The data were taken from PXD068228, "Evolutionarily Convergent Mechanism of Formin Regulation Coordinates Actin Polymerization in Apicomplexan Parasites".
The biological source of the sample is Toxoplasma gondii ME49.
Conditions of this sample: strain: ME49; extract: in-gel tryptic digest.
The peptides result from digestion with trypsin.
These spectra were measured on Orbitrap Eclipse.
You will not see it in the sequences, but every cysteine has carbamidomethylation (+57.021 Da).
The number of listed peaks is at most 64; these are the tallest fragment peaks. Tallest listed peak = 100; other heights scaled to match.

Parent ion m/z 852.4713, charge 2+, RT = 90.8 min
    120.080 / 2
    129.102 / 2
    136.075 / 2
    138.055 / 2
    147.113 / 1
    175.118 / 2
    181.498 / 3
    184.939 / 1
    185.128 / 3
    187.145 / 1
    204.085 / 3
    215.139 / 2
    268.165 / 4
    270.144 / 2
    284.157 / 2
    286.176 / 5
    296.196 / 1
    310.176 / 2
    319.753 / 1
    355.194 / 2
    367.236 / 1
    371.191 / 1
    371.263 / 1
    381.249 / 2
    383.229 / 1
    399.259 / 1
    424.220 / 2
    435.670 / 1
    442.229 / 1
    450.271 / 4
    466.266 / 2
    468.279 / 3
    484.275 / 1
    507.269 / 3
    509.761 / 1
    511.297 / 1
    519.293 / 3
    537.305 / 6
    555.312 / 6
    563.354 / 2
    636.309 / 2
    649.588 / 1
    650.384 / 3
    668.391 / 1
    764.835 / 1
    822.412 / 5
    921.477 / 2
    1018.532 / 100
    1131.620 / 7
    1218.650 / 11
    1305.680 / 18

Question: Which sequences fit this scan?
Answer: LATLSSIPVSVENFAR (99%)

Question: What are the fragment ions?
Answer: 175.12 is y1+; 507.27 is y4+; 636.31 is y5+; 822.41 is y7+; 921.48 is y8+; 1018.53 is y9+; 509.76 is y9++; 1131.62 is y10+; 1218.65 is y11+; 1305.68 is y12+; 185.13 is b2+; 286.18 is b3+; 399.26 is b4+; 268.17 is b3-H2O+; 381.25 is b4-H2O+; 468.28 is b5-H2O+; 555.31 is b6-H2O+; 668.39 is b7-H2O+; 371.26 is a4+; 187.15 is TL-CO internal; 215.14 is TL internal; 383.23 is PVSV internal; 120.08 is immonium F

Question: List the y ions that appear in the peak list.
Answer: y1, y4, y5, y7, y8, y9, y10, y11 and y12.

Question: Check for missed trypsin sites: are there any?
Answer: Zero.

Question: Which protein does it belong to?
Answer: Glycosyltransferase family protein (TGME49_266320, S8EZ51), residues 229 to 244.

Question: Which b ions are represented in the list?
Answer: b2, b3 and b4.